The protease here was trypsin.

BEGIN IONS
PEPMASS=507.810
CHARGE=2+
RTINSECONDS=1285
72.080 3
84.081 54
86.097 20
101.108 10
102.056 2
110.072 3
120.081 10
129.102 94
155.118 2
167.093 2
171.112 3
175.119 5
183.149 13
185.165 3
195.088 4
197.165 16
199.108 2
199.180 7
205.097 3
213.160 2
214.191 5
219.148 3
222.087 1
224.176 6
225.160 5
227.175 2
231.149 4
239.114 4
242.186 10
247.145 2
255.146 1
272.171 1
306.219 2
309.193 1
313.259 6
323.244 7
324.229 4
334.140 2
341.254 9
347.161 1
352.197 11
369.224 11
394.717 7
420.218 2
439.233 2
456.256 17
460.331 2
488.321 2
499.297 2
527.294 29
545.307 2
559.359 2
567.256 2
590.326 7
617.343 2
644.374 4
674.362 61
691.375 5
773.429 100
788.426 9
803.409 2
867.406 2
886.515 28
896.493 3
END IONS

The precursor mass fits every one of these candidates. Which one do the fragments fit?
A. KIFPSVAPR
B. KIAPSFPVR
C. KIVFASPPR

The answer is C.

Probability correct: 99%
Fragment matches: imm. V 72.080, imm. K-NH3 84.081, imm. L/I 86.097, a1 101.108, imm. F 120.081, y1 175.119, internal-IV-CO 185.165, internal-IV 213.160, a2 214.191, internal-VF-CO 219.148, b2-H2O 224.176, b2-NH3 225.160, b2 242.186, internal-VF 247.145, y2-NH3 255.146, y2 272.171, a3 313.259, b3-H2O 323.244, b3-NH3 324.229, b3 341.254, y3-NH3 352.197, y3 369.224, y4-NH3 439.233, y4 456.256, a4 460.331, b4 488.321, parent-NH3++ 499.297, y5 527.294, b5 559.359, y6 674.362, y7 773.429, y8 886.515